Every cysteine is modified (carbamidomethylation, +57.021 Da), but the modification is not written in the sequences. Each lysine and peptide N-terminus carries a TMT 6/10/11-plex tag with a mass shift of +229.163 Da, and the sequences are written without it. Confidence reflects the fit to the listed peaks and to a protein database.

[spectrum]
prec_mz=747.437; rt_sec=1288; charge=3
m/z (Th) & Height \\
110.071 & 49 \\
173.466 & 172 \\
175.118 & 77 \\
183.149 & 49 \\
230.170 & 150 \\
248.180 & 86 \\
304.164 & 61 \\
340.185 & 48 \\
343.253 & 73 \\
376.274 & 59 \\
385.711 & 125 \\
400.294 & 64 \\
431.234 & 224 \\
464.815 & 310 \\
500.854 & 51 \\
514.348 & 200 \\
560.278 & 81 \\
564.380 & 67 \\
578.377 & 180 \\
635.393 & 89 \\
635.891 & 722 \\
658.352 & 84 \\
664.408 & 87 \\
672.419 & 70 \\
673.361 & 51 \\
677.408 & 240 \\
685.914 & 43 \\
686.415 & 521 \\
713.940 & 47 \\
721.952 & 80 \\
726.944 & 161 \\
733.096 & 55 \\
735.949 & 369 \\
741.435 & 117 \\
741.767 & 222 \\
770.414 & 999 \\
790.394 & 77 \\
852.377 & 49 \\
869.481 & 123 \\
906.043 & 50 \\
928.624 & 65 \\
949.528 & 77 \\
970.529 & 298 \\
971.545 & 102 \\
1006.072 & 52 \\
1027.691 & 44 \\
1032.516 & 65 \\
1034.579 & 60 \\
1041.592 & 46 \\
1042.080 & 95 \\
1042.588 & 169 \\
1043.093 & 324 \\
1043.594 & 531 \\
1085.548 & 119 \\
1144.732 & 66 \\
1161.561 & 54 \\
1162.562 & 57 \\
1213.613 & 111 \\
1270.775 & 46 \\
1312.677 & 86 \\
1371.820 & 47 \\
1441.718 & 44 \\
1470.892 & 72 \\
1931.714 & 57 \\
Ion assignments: 175.118 = y1; 431.234 = y4; 560.278 = y5; 673.361 = y6; 770.414 = y7; 385.711 = y7²⁺; 869.481 = y8; 970.529 = y9; 1085.548 = y10; 1213.613 = y11; 1312.677 = y12; 1441.718 = y13; 949.528 = y15²⁺; 343.253 = b1; 400.294 = b3²⁺; 928.624 = b4; 464.815 = b4²⁺; 1027.691 = b5; 514.348 = b5²⁺; 578.377 = b6²⁺; 1270.775 = b7; 635.891 = b7²⁺; 1371.820 = b8; 686.415 = b8²⁺; 1470.892 = b9; 735.949 = b9²⁺; 677.408 = b8-H2O²⁺; 726.944 = b9-H2O²⁺; 741.435 = parent-H2O³⁺; 741.767 = parent-NH3³⁺; 340.185 = PLE internal; 230.170 = intact tag
Candidate sequences:
1) IKVEVQDTVPLEAGQR | secure, 99%
Modified residues: only the fixed ones
Molecular formula: C93[13C]8H172N24[15N]2O30
Monoisotopic mass: 2239.2942 Da
Matched intensity: 67%
Cleavages seen: 12 of 15
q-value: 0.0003
Measured neutral mass: 2239.289 Da
Order not shown by the fragments: K2-V3, A13-Q15

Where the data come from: The sample was taken from Thermochaetoides thermophila. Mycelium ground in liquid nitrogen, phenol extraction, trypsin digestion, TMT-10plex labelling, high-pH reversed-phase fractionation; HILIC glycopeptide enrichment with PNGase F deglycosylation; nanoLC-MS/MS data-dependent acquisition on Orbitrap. Sample details: strain: CGMCC 3.17990; material: mycelium; medium: CCM medium; time: 3 days growth; temperature: 30, 50 and 55 °C mixed in one TMT set; fraction: 1. Protease used: trypsin. Instrument: Q Exactive Plus; fragmentation: HCD.